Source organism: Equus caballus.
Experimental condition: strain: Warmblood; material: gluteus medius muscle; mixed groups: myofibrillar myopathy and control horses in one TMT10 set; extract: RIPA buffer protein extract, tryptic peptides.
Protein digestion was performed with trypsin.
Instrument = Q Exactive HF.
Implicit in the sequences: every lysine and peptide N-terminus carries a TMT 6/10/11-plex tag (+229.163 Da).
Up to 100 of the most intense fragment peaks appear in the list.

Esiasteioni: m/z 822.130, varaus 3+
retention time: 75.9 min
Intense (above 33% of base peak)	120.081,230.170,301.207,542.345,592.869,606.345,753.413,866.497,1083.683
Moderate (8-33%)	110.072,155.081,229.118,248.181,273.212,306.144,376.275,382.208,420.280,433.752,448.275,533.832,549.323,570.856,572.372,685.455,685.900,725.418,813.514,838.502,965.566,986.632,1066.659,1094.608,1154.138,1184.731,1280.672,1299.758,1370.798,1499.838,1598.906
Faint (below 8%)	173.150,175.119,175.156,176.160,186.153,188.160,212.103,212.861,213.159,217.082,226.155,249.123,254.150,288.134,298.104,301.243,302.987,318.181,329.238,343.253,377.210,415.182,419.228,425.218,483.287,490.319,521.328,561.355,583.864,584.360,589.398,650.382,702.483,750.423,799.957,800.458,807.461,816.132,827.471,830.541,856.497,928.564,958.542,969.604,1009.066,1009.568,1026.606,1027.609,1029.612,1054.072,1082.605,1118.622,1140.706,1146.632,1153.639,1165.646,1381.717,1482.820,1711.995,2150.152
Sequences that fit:
- AFTGFIVEADTPGVQIGRK: very strong
Chemical formula: C107[13C]8H184N26[15N]2O31
Monoisotopic mass: 2463.3891 Da
Backbone bonds with an ion: 16 of 18
Protein's organism: Equus caballus
Measured neutral mass: 2463.368 Da
Residues the ladder does not order: G13-V14, G17-R18
Fragment ions:
376.28 y1
589.40 y3
702.48 y4
830.54 y5
986.63 y7
1083.68 y8
542.35 y8 2+
1184.73 y9
592.87 y9 2+
1299.76 y10
650.38 y10 2+
1370.80 y11
685.90 y11 2+
1499.84 y12
750.42 y12 2+
1598.91 y13
799.96 y13 2+
1712.00 y14
856.50 y14 2+
958.54 y16 2+
1009.07 y17 2+
1082.61 y18 2+
301.21 b1
448.28 b2
549.32 b3
606.35 b4
753.41 b5
866.50 b6
965.57 b7
1094.61 b8
1165.65 b9
1280.67 b10
1381.72 b11
572.37 y3-NH3
685.46 y4-NH3
813.51 y5-NH3
969.60 y7-NH3
1066.66 y8-NH3
533.83 y8-NH3 2+
583.86 y9-H2O 2+
584.36 y9-NH3 2+
1482.82 y12-NH3
273.21 a1
420.28 a2
521.33 a3
725.42 a5
838.50 a6
816.13 p-H2O 3+
155.08 internal PG
213.16 internal IV
217.08 internal DT
229.12 internal VE
249.12 internal FT
254.15 internal PGV
288.13 internal FTG-H2O
306.14 internal FTG
318.18 internal GFI
382.21 internal PGVQ
415.18 internal VEAD
419.23 internal TGFI
120.08 Imm-F
230.17 tag ion
800.46 y13 2+ M+1
1009.57 y17 2+ M+1